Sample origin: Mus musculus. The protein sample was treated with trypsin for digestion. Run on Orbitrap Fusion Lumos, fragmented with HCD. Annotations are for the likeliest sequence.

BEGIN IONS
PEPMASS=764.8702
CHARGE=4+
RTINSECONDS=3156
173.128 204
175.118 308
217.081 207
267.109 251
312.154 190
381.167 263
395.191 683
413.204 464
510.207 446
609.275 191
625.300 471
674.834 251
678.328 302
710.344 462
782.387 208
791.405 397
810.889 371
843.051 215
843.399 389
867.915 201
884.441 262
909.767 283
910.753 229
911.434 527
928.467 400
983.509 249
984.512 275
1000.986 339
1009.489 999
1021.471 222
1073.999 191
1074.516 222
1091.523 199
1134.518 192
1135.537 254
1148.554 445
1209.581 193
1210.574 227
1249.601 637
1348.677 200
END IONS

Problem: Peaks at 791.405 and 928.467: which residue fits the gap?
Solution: Difference 137.062, in line with histidine (H) (residue mass 137.059).

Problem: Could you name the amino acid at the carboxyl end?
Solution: R (arginine).

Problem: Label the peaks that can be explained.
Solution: y1 +R (175.118), y5 (678.328), y6 +L (791.405), y7 +H (928.467), y8 +Y (1091.523), y9 +G (1148.554), y10 +T (1249.601), y10++ (625.300), y11 +V (1348.677), y11++ (674.834), y12++ +A (710.344), y14++ +GS (782.387), y15++ +G (810.889), y16++ +N (867.915), y17++ +S (911.434), y19++ +PV (1009.489), y20++ +E (1073.999), y23+++ +GWH (843.051), y25+++ +TV (909.767), b2 +ES (217.081), y8-NH3 (1074.516), y19-NH3++ (1000.986), b3-H2O (312.154), b4-H2O (413.204), b9-H2O (1021.471), HE internal (267.109), GWH internal (381.167), GWHE internal (510.207)

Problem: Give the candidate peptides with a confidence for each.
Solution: ESITVGWHEPVSNGGSAVTGYHLEMKDR
Probability correct: 0.99

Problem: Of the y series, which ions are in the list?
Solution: y1, y5, y6, y7, y8, y9, y10, y11, y12, y14, y15, y16, y17, y19, y20, y23 and y25.

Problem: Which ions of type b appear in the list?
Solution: b2.

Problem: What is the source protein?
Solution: Titin (Ttn, A2ASS6), residues 28473 to 28500.

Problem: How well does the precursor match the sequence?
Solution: The mass error is +1.9 ppm, as the calculated m/z is 764.8687.